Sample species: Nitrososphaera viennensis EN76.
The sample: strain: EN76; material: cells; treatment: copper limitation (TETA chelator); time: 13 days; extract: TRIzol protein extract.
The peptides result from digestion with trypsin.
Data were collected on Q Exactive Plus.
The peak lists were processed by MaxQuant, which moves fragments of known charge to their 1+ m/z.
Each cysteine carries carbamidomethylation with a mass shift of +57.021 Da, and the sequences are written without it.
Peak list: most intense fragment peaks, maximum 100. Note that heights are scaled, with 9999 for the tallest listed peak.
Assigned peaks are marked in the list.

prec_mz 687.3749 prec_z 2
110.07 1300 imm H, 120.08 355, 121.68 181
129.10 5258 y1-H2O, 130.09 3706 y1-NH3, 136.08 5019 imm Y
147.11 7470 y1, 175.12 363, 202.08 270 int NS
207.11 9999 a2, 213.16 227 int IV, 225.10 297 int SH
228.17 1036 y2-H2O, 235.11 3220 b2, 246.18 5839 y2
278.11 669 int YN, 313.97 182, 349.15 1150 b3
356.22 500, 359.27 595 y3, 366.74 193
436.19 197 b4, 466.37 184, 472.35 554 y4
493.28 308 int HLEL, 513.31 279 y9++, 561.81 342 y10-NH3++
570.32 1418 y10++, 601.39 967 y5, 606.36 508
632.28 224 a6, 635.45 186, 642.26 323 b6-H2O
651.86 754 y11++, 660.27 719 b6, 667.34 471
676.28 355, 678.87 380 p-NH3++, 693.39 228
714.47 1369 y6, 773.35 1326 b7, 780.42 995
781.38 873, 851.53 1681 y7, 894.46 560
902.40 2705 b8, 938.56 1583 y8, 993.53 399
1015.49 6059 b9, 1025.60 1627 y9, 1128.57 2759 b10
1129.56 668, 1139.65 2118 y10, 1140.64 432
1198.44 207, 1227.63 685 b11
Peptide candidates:
1. AYNSSHLELIVK - 99%
Mods: none
Formula: C62H100N16O19
Precursor error: +0.1 ppm
Bonds covered: 11 of 11
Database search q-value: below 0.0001
Neutral mass: 1372.735 Da